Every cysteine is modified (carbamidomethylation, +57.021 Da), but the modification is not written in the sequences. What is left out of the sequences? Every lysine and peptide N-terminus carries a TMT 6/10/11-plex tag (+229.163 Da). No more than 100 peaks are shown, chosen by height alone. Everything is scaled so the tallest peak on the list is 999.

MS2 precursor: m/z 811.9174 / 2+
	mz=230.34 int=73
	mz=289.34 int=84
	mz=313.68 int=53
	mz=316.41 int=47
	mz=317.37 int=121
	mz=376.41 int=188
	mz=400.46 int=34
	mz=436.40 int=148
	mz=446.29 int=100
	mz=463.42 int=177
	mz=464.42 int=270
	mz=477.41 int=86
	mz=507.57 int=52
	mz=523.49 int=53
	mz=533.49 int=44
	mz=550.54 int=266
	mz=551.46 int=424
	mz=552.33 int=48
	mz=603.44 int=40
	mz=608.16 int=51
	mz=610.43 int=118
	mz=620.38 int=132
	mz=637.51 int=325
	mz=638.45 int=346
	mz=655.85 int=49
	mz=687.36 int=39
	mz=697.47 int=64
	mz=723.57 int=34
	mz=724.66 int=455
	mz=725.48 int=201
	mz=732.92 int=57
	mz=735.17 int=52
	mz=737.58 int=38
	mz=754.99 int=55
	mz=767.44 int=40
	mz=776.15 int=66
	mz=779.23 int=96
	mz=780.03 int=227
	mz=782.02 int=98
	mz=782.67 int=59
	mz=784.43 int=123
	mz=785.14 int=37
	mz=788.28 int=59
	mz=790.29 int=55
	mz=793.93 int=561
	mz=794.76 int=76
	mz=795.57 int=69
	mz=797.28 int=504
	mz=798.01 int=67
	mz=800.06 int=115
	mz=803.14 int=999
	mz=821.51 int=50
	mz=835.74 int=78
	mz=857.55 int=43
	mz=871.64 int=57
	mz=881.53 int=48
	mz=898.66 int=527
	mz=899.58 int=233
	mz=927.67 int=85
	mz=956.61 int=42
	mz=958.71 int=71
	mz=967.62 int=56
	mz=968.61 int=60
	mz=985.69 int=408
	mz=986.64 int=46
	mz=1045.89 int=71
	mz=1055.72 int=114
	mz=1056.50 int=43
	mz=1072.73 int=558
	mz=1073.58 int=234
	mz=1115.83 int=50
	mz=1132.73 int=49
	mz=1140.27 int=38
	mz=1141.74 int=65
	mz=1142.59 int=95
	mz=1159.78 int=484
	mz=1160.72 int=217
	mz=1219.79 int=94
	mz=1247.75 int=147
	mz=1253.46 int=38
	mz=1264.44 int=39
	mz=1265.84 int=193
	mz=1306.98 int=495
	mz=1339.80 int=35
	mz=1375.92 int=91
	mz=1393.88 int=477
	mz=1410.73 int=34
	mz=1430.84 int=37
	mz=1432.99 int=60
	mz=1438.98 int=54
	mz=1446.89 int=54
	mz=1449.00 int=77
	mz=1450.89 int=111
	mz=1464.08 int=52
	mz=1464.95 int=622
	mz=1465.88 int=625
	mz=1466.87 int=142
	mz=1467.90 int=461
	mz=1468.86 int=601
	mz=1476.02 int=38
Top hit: SFSSSSSSSSSK, 99%
Modifications: only the fixed ones
Molecular formula: C61[13C]8H113N15[15N]2O27
Calculated mass: 1621.8201 Da
Share of listed intensity explained: 47%
From protein: Smoothelin (Smtn, Q921U8)
Position in protein: 711-722
Species: Mus musculus
Precursor neutral mass: 1621.820 Da
Residues whose order the peaks leave open: none
Fragment assignments:
376.41 → y1
463.42 → y2
550.54 → y3
637.51 → y4
724.66 → y5
898.66 → y7
985.69 → y8
1072.73 → y9
1159.78 → y10
1306.98 → y11
317.37 → b1
464.42 → b2
551.46 → b3
638.45 → b4
986.64 → b8
1160.72 → b10
1247.75 → b11
967.62 → y8-H2O
1141.74 → y10-H2O
289.34 → a1
436.40 → a2
523.49 → a3
610.43 → a4
697.47 → a5
871.64 → a7
1132.73 → a10
620.38 → b4-H2O or y4-NH3
1055.72 → y9-NH3 or b9-H2O
803.14 → prec-H2O++
552.33 → b3 isotope

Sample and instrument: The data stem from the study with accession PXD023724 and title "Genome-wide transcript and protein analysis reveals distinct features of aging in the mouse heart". Organism: Mus musculus. Whole hearts lysed in SDS buffer, reduced/alkylated, methanol/chloroform precipitated, Lys-C/trypsin digested, TMT 10-plex labelled, basic reversed-phase fractionated into 24 fractions, LC-MS/MS on Orbitrap Fusion. Conditions of this sample: strain: Diversity Outbred; material: heart; mixed in run: 10 mice of ages 6, 12 and 18 months, both sexes. enzyme=trypsin. The mass spectrometer used was Orbitrap Fusion, with CID as the fragmentation method. The fragment scans are low resolution (about ±0.5 m/z).